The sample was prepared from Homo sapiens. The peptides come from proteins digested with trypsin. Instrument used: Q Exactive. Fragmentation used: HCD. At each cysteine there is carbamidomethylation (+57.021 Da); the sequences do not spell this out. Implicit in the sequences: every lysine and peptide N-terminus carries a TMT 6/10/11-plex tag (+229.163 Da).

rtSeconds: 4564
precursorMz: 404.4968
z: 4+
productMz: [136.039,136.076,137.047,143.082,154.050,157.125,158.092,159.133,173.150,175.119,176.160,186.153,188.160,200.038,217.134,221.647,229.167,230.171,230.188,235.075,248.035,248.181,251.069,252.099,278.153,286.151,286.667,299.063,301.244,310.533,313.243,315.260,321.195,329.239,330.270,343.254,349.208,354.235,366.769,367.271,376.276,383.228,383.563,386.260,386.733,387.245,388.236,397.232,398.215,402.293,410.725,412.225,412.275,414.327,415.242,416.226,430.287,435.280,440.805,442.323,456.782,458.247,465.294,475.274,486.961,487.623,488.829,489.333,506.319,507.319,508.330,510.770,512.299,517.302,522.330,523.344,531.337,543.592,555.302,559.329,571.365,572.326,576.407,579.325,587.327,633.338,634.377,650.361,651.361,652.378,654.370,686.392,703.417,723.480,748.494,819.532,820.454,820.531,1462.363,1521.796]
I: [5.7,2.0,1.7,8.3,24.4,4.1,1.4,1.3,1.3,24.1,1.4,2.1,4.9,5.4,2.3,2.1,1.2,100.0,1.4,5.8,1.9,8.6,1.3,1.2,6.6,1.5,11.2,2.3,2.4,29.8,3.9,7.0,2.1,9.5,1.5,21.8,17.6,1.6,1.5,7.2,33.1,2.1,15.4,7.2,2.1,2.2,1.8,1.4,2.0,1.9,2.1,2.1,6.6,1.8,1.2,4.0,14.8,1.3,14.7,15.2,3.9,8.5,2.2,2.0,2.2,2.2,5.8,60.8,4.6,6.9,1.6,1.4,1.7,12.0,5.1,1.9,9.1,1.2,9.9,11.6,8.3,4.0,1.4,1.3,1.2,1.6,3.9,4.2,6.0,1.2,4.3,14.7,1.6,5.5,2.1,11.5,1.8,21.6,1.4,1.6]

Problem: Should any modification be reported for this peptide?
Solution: No, none to report.

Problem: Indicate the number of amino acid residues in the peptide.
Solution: Number of residues: 10.

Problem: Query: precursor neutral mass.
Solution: 1613.958 Da, calculated as (m/z − 1.00728) × 4.

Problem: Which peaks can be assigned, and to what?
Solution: y(1) = 175.12, y(4) = 475.27, y(5) = 572.33, y(5)++ = 286.67, y(6)++ = 465.29, y(6)+++ = 310.53, y(8)++ = 587.33, b(1) = 343.25, b(2) = 442.32, b(3) = 571.37, b(4) = 686.39, b(5)++ = 522.33, y(1)-NH3 = 158.09, y(4)-NH3 = 458.25, y(5)-NH3 = 555.30, y(5)-NH3++ = 278.15, y(6)-NH3++ = 456.78, a(1) = 315.26, a(2) = 414.33, int. PGSR = 398.22, cleaved tag = 230.17

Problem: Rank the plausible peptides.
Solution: LVEDKPGSRR
Confidence: 99%
Alternative assignments: none

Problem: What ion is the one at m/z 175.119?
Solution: The signal at m/z 175.119 corresponds to y(1), namely the last residue (R), charge 1+.

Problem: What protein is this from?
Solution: Serine/arginine-rich splicing factor 4 (SRSF4, Q08170), residues 172 to 181.

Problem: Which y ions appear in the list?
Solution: y1, y4, y5, y6 and y8.